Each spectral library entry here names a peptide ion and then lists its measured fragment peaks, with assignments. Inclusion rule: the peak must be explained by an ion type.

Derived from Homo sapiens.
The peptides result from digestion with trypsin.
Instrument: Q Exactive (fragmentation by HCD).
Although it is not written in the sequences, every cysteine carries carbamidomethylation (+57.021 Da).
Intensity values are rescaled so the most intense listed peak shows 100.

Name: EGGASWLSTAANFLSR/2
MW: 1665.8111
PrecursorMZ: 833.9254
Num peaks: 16
120.082 33 imm(F)
159.095 12 imm(W)
175.120 17 y1
187.073 11 b2
216.101 8 a3
244.096 8 b3
262.153 7 y2
315.135 7 b4
570.244 11 b6-H2O
683.334 8 b7-H2O
707.382 17 y6
778.416 21 y7
879.477 25 y8
966.512 100 y9
1079.603 62 y10
1265.688 29 y11
Match confidence: very high